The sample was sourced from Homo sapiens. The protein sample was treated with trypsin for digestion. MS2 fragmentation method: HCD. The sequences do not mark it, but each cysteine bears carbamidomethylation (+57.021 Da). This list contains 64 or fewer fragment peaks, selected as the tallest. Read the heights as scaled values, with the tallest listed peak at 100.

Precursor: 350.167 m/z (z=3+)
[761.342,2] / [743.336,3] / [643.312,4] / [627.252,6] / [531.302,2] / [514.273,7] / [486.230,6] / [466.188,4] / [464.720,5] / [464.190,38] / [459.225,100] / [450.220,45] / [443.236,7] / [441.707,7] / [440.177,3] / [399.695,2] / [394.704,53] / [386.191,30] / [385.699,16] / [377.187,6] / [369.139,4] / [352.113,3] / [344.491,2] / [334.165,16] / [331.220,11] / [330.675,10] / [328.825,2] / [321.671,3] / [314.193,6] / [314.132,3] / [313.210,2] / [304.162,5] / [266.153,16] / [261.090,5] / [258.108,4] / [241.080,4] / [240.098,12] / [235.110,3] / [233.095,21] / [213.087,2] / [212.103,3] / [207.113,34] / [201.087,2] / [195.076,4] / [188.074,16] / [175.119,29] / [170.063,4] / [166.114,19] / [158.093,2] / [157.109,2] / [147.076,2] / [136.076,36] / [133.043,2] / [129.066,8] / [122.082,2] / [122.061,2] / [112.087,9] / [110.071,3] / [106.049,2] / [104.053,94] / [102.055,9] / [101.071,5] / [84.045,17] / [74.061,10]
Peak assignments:
mz,ion
175.119,y1 +R
331.220,y2 +R
166.114,y2(2+)
531.302,y4 +AE
266.153,y4(2+)
330.675,y5(2+) +E
394.704,y6(2+) +Q
459.225,y7(2+) +E
261.090,b2 +ME
157.109,y1-H2O
158.093,y1-NH3
313.210,y2-H2O
314.193,y2-NH3
443.236,y3-NH3
514.273,y4-NH3
643.312,y5-NH3
321.671,y5-H2O(2+)
385.699,y6-H2O(2+)
386.191,y6-NH3(2+)
450.220,y7-H2O(2+)
233.095,a2
344.491,p-NH3(3+)
201.087,int(EA)
240.098,int(EQ-H2O)
258.108,int(EQ)
486.230,int(EAER)
84.045,immonium E-H2O
101.071,immonium Q
102.055,immonium E
104.053,immonium M
112.087,immonium R-NH3
Leading candidate: MEQEAERR
Probability: 99%
Mods: none
Formula: C40H69N15O16S
Calculated mass: 1047.4767 Da
Intensity explained: 69%
Bonds covered: 6 of 7
Protein match: RNA-binding protein 25 (RBM25, P49756)
Residues: 565-572